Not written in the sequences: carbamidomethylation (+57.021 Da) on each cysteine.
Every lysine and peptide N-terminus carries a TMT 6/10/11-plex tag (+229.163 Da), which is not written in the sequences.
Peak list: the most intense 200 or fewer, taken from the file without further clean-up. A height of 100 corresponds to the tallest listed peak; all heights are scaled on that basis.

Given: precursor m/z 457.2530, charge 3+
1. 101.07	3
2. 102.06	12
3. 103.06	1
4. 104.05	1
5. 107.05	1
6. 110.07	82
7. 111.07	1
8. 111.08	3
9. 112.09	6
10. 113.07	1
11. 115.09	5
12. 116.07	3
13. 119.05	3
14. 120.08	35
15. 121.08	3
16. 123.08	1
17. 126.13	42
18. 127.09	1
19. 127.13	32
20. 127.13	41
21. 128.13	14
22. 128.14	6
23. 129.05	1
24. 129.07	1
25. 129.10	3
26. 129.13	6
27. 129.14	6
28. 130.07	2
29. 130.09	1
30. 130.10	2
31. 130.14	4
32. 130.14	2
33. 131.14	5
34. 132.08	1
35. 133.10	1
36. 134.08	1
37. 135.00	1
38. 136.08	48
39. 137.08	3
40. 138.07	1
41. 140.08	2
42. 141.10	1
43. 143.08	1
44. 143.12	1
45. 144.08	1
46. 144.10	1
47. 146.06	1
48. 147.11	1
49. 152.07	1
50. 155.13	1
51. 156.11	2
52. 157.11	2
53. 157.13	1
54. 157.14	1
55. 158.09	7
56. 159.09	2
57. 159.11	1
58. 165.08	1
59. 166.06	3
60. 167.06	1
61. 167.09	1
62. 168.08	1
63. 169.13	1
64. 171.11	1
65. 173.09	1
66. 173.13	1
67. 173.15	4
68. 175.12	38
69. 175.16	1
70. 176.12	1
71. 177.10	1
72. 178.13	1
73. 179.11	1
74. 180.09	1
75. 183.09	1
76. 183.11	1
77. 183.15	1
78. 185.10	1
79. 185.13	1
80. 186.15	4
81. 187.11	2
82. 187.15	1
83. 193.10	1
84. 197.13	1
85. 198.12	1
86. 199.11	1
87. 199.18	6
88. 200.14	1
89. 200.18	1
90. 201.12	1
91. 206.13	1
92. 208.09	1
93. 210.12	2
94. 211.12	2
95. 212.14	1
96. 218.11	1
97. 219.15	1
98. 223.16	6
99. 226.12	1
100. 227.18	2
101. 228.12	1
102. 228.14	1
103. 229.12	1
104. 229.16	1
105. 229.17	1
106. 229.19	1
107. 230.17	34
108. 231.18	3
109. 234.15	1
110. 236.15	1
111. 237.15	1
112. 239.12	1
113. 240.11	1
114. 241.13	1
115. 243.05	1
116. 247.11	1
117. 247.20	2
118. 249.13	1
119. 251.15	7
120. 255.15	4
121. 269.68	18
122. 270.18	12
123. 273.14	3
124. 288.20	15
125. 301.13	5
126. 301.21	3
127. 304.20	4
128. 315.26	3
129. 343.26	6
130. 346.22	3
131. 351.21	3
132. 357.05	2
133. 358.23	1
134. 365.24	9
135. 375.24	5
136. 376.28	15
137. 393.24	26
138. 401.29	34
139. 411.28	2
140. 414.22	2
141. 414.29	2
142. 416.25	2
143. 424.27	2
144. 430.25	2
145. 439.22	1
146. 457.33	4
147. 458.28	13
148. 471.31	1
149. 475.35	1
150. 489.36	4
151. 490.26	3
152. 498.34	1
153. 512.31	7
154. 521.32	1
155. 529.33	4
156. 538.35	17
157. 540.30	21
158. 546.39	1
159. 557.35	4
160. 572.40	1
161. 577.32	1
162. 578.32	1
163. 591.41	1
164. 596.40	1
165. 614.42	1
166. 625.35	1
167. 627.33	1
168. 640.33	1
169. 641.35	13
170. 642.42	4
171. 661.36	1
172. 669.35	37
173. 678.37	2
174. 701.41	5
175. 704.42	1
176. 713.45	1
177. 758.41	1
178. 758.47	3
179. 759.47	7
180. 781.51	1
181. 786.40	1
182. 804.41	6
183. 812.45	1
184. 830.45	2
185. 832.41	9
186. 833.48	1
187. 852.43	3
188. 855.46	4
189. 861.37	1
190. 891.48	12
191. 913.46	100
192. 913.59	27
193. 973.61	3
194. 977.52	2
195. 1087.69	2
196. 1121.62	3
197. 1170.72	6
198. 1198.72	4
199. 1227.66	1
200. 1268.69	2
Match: YFEYHLLR
ID confidence: almost certain
Close rivals: none close
Matched intensity: 63%; Bonds covered: 7 of 7; From protein: Response regulator (ntrX, Q0K5H1); Precursor neutral mass: 1368.737 Da; Termini: one end was not made by the enzyme; Order taken from the database: none
Interpreted peaks:
110.07 imm. H
136.08 imm. Y
126.13 reporter ion
127.13 reporter ion
175.12 y1
669.35 b3
120.08 imm. F
401.29 y3
230.17 cleaved tag
127.13 reporter ion
393.24 b1
540.30 b2
269.68 y4²⁺
538.35 y4
288.20 y2
128.13 reporter ion
641.35 a3
102.06 imm. E
832.41 b4
365.24 a1
158.09 y1-NH3
251.15 int HL
512.31 a2
804.41 a4
129.13 reporter ion
128.14 reporter ion
129.14 reporter ion
199.18 int LL-CO
223.16 int HL-CO
112.09 imm. R-NH3
701.41 y5
301.13 int YH
131.14 reporter ion
130.14 reporter ion
351.21 y5²⁺
273.14 int YH-CO
111.08 imm. H iso1
231.18 cleaved tag iso1
137.08 imm. Y iso1
121.08 imm. F iso1
977.52 y7
130.14 reporter ion
227.18 int LL
414.22 int YHL
830.45 y6
157.11 y1-H2O
176.12 y1 iso1
521.32 y4-NH3
200.18 int LL-CO iso1
812.45 y6-H2O

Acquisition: The specimen is from Cupriavidus necator H16. enzyme=trypsin. Mass spectrometer: Q Exactive. Where isotope peaks gave a fragment's charge, it was converted to its singly charged m/z.